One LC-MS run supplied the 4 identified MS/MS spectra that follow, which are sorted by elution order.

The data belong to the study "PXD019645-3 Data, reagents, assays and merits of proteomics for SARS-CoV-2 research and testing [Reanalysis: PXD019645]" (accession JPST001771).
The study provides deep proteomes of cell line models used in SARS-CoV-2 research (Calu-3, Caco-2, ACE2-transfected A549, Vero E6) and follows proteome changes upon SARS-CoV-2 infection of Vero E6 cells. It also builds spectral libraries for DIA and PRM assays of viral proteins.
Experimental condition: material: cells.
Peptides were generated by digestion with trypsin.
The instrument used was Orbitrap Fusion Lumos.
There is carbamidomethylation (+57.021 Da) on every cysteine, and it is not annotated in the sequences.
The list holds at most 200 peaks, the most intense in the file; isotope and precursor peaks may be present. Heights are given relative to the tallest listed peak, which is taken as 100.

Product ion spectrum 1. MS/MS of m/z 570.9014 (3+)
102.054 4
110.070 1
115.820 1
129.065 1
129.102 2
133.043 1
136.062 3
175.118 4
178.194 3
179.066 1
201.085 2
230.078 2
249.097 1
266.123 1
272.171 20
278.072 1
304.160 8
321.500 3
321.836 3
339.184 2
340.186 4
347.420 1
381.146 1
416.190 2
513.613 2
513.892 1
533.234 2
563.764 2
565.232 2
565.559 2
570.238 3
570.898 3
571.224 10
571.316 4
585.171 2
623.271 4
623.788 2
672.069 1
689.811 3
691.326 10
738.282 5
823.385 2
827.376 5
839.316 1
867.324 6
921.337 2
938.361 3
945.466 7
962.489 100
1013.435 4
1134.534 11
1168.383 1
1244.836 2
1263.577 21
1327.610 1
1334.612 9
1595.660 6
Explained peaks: 102.05 [immonium E] | 110.07 [immonium H] | 133.04 [immonium C(cam)] | 175.12 [y1] | 304.16 [y2] | 563.76 [y9^2] | 565.23 [p-17^3] | 570.90 [p^3] | 585.17 [b5] | 623.79 [y10-17^2] | 689.81 [y11^2] | 827.38 [y6] | 1013.44 [y8] | 1263.58 [y10] | 1595.66 [y13]
Peptide candidates:
1) DGCDHIGEHRDDER, 99%
Chemical formula: C65H99N25O28S | Calculated monoisotopic mass: 1709.6812 Da | Precursor mass error: +0.7 ppm | Backbone bonds with an ion: 8 of 13 | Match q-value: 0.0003

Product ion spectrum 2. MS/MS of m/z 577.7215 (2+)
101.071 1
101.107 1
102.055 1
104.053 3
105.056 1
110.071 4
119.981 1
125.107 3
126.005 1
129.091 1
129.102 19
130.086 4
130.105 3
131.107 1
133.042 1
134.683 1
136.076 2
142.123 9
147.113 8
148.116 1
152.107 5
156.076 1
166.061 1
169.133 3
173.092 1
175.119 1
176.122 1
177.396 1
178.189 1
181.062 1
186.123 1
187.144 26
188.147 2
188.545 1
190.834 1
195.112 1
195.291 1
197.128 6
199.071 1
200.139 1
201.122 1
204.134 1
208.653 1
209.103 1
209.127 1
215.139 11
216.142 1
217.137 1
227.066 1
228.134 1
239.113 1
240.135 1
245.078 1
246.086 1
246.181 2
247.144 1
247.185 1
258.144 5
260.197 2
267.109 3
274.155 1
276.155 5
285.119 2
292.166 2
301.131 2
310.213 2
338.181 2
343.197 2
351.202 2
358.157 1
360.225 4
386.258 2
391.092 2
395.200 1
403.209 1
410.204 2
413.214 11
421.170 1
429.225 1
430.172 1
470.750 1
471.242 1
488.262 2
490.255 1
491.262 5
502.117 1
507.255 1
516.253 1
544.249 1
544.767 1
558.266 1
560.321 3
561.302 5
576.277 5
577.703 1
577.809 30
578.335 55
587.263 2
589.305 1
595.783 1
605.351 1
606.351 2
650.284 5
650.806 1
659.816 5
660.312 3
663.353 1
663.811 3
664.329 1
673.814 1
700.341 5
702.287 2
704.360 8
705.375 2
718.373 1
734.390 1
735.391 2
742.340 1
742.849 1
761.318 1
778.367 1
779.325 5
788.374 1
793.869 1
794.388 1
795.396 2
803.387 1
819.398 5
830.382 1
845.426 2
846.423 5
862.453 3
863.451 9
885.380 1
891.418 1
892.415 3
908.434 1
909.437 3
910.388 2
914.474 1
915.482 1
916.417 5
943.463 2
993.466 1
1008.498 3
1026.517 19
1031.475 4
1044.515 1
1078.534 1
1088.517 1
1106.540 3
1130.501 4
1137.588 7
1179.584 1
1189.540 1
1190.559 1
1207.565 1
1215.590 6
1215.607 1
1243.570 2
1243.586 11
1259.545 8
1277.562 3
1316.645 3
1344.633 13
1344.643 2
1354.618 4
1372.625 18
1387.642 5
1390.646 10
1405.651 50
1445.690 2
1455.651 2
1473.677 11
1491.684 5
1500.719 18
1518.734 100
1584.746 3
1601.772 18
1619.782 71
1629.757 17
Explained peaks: 101.11 [immonium K] | 102.06 [a1] | 104.05 [immonium M] | 105.06 [immonium M 13C] | 129.10 [y1-18] | 130.09 [y1-17] | 130.11 [y1-18 13C] | 133.04 [immonium C(cam)] | 147.11 [y1] | 148.12 [y1 13C] | 227.07 [b2-18] | 245.08 [b2] | 260.20 [y2] | 490.26 [y4] | 650.28 [y5] | 761.32 [y6-18] | 779.33 [y6]
Peptide candidates:
1) EDMECDDLK, 90%
Chemical formula: C44H71N11O21S2 | Calculated monoisotopic mass: 1153.4267 Da | Precursor mass error: +1.5 ppm | Backbone bonds with an ion: 6 of 8 | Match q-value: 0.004

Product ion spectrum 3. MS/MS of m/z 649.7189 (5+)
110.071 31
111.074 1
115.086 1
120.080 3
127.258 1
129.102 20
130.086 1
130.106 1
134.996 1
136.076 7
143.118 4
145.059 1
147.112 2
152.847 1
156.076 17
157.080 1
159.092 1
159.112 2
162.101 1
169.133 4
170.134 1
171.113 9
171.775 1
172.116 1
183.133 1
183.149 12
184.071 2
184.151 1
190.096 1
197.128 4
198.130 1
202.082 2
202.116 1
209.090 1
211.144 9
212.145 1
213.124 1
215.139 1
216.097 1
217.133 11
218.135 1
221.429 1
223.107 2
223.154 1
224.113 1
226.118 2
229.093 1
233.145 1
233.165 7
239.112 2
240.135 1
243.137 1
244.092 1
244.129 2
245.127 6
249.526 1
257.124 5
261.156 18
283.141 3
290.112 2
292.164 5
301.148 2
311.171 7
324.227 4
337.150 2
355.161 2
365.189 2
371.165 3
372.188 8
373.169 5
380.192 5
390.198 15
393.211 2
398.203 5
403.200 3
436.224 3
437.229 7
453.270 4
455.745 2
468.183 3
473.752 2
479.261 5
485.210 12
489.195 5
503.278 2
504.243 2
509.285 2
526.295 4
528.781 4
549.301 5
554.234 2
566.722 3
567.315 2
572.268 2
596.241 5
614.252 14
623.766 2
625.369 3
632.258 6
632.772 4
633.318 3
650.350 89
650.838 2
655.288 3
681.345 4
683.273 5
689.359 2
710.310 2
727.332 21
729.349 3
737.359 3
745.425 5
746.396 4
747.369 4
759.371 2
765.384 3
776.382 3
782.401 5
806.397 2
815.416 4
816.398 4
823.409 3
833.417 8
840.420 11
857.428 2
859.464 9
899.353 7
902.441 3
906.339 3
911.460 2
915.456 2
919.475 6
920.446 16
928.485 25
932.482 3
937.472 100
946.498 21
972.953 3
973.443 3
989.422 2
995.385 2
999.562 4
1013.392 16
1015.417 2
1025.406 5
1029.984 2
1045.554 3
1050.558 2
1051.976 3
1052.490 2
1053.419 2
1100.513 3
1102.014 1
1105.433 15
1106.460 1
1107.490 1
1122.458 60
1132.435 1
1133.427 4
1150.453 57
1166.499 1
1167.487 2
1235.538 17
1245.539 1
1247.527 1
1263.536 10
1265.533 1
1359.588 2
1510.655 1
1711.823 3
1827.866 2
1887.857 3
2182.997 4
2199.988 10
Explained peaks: 110.07 [immonium H] | 111.07 [immonium H 13C] | 120.08 [immonium F] | 136.08 [immonium Y] | 143.12 [a2] | 145.06 [internal-GS] | 156.08 [y1] | 157.08 [y1 13C] | 169.13 [internal-PV-28] | 170.13 [internal-PV-28 13C] | 171.11 [b2] | 172.12 [b2 13C] | 183.15 [internal-LP-28] | 184.07 [internal-NS-18] | 184.15 [internal-LP-28 13C] | 197.13 [internal-PV] | 198.13 [internal-PV 13C] | 202.08 [internal-NS] | 211.14 [internal-LP] | 212.15 [internal-LP 13C] | 216.10 [internal-NT] | 217.13 [internal-PF-28] | 218.14 [internal-PF-28 13C] | 229.09 [internal-NN] | 239.11 [y2-18] | 240.14 [b3-18] | 244.09 [internal-EN] | 245.13 [internal-PF] | 257.12 [y2] | 283.14 [internal-VNS-18] | 292.16 [internal-YK] | 301.15 [internal-VNS] | 311.17 [internal-PVN] | 324.23 [internal-LPL] | 371.17 [y3] | 398.20 [internal-PVNS] | 403.20 [b4-18] | 453.27 [internal-PLLE] | 468.18 [y4-17] | 473.75 [b9^2] | 485.21 [y4] | 489.20 [internal-PFED] | 549.30 [b5] | 567.32 [internal-PLLEN] | 596.24 [y5-18] | 614.25 [y5] | 683.27 [internal-PFEDGH] | 710.31 [y6-17] | 727.33 [y6] | 745.43 [b7] | 759.37 [y13^2] | 840.42 [y7] | 859.46 [b8] | 920.45 [y8-17] | 928.49 [b9-18] | 937.47 [y8] | 946.50 [b9] | 1050.56 [y9] | 1051.98 [y18^2] | 1100.51 [y19^2] | 1711.82 [y15] | 2199.99 [y19]
Peptide candidates:
1) LGSYKPVNSVPFEDGHTDNHLPLLENNTH, 99%
Chemical formula: C143H214N40O47 | Calculated monoisotopic mass: 3243.5585 Da | Precursor mass error: -0.1 ppm | Backbone bonds with an ion: 18 of 28 | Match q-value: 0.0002

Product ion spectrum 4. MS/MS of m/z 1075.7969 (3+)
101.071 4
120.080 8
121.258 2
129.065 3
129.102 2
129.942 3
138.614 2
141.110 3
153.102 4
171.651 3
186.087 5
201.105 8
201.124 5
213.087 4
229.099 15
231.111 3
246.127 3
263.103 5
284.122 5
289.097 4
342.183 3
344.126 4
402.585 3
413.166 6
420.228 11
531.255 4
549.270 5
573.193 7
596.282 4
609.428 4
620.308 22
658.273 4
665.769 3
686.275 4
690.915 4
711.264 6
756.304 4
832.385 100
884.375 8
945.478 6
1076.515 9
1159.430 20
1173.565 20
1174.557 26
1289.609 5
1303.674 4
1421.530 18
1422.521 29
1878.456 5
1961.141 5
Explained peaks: 101.07 [immonium Q] | 120.08 [immonium F] | 129.07 [internal-AG] | 129.10 [y1-18] | 186.09 [internal-GQ] | 201.11 [internal-PM-28] | 213.09 [internal-DP] | 229.10 [internal-PM] | 263.10 [internal-DF] | 284.12 [internal-PDA] | 289.10 [internal-CQ] | 342.18 [internal-PMI] | 344.13 [internal-DPM] | 413.17 [internal-PDAE] | 420.23 [y3] | 531.26 [y4-18] | 549.27 [y4] | 596.28 [b4] | 620.31 [y5] | 711.26 [b10^2] | 756.30 [b5] | 832.39 [y7] | 884.38 [b6] | 945.48 [y8] | 1159.43 [b8] | 1173.57 [y10] | 1421.53 [b10] | 1422.52 [b10 13C]
Peptide candidates:
1) YREFCQCDFDIAGQFDPMIPDAECLK, 90%
Chemical formula: C140H205N35O45S4 | Calculated monoisotopic mass: 3224.3712 Da | Precursor mass error: -0.7 ppm | Backbone bonds with an ion: 11 of 25 | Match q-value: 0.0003